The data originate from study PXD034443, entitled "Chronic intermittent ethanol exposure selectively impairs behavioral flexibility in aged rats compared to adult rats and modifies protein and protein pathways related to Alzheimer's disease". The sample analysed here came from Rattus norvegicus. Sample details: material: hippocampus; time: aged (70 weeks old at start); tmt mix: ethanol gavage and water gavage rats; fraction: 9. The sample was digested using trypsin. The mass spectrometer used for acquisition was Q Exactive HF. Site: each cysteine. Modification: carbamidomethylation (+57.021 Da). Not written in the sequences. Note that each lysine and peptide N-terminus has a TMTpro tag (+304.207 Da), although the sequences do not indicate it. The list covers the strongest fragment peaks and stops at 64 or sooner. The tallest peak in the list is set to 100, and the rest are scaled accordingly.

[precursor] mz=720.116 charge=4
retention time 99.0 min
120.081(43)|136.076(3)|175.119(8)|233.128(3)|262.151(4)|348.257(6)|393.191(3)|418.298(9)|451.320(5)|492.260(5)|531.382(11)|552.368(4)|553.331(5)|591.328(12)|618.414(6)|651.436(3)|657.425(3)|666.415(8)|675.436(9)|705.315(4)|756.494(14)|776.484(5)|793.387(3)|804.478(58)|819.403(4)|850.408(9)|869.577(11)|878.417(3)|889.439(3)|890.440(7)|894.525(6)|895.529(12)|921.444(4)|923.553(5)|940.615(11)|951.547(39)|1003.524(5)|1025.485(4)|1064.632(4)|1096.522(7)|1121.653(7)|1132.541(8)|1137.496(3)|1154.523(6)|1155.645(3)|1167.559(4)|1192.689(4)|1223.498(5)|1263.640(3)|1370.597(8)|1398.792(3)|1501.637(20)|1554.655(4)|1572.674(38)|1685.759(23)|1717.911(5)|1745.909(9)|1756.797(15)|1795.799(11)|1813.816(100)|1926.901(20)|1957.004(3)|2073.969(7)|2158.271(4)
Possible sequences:
- LISGEFIGALAMSEPNAGSDVVSMR with a sodium ion in place of a proton (+21.982 Da) (unlocalised), probability 90%
From protein: Isovaleryl-CoA dehydrogenase, mitochondrial (Ivd, P12007)
Fragment ions:
120.081(43) F immonium|136.076(3) unknown|175.119(8) y1|233.128(3) unknown|262.151(4) unknown|348.257(6) unknown|393.191(3) y3|418.298(9) b1|451.320(5) unknown|492.260(5) y4|531.382(11) b2|552.368(4) unknown|553.331(5) unknown|591.328(12) y5|618.414(6) b3|651.436(3) unknown|657.425(3) b4-H2O|666.415(8) unknown|675.436(9) b4|705.315(4) unknown|756.494(14) unknown|776.484(5) a5|793.387(3) y7|804.478(58) b5|819.403(4) unknown|850.408(9) y8|869.577(11) unknown|878.417(3) unknown|889.439(3) unknown|890.440(7) unknown|894.525(6) unknown|895.529(12) unknown|921.444(4) y9|923.553(5) a6|940.615(11) unknown|951.547(39) b6|1003.524(5) unknown|1025.485(4) unknown|1064.632(4) b7|1096.522(7) unknown|1121.653(7) b8|1132.541(8) y11|1137.496(3) unknown|1154.523(6) unknown|1155.645(3) unknown|1167.559(4) unknown|1192.689(4) b9|1223.498(5) unknown|1263.640(3) unknown|1370.597(8) y13|1398.792(3) unknown|1501.637(20) y14|1554.655(4) y15-H2O|1572.674(38) y15|1685.759(23) y16|1717.911(5) a14|1745.909(9) b14|1756.797(15) y17|1795.799(11) y18-H2O|1813.816(100) y18|1926.901(20) y19|1957.004(3) b16|2073.969(7) y20|2158.271(4) unknown